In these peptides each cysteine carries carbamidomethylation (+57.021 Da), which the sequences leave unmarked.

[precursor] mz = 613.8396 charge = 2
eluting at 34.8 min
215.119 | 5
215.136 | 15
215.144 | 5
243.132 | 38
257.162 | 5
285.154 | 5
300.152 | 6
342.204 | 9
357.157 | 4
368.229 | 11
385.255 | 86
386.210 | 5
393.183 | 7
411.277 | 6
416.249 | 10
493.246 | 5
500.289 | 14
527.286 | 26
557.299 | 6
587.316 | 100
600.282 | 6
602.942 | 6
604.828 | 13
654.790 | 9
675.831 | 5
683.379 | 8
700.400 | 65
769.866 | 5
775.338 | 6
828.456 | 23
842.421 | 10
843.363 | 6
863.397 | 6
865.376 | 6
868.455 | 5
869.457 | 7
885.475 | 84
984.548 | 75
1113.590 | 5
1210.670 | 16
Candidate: LEVGQISDPIR
Certainty: 0.99
Modifications: none; Chemical formula: C53H91N15O18; Theoretical neutral mass: 1225.6667 Da; Error: -1.6 ppm; Intensity explained: 82%; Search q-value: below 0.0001; Protein: Parvulin-like PPIase (CCNA_01759, A0A0H3C8Y4); Residues: 384-394; Species: Caulobacter vibrioides; Observed mass: 1225.665 Da; Residues whose order the peaks leave open: P9-R11
Peak annotations: 215.136 = a2, 243.132 = b2, 285.154 = y5-H2O++, 342.204 = b3, 368.229 = y3-NH3, 385.255 = y3, 500.289 = y4, 527.286 = b5, 557.299 = y10++, 587.316 = y5, 604.828 = prec-H2O++, 683.379 = y6-NH3, 700.400 = y6, 828.456 = y7, 842.421 = b8, 868.455 = y8-NH3, 885.475 = y8, 984.548 = y9, 1113.590 = y10

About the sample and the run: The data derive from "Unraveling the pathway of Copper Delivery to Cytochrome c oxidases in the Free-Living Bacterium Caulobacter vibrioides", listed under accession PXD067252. This one is from Caulobacter vibrioides NA1000. Sample conditions: strain: NA1000; material: whole cells. Protease: trypsin. Instrument of acquisition: timsTOF Pro.